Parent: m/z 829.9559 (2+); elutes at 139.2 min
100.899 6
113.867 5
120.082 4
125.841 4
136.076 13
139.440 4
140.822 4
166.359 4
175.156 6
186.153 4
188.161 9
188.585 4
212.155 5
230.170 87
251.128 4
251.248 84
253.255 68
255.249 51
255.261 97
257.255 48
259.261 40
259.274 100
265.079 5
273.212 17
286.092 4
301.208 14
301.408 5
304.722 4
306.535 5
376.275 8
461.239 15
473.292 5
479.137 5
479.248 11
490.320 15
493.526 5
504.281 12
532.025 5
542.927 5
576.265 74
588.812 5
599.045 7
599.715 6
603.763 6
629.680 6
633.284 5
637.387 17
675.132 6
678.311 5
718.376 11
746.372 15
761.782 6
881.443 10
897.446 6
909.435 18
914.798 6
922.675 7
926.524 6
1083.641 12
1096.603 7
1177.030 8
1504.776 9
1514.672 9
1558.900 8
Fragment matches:
y1 376.28
y2 490.32
y3 637.39
y7 1083.64
b1 301.21
b2 461.24
b3 576.27
b4 633.28
b5 746.37
b6 909.44
y2-NH3 473.29
a1 273.21
a5 718.38
a6 881.44
F immonium 120.08
Y immonium 136.08
cleaved tag 230.17
Assignment: [+229.1629]-AC[+57.0215]N[+0.9840]GLYIFNK[+229.1629]
Reliability: 99%
Lower-ranked matches: none
Precursor mass error: +4.1 ppm
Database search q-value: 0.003
Order taken from the database: none

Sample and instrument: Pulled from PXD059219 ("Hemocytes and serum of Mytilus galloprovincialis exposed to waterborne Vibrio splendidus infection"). The biological source of the sample is Mytilus galloprovincialis. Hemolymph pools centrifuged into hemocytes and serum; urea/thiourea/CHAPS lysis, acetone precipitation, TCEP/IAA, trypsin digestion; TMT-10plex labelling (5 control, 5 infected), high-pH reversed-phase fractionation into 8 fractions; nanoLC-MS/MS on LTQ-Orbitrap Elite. Recorded for this sample: run type: fraction series; material: hemocytes; tmt mix: 5 control and 5 Vibrio splendidus infected pools; fraction: high pH fraction 7. The proteins had been digested by trypsin. Spectra were acquired on LTQ Orbitrap Elite.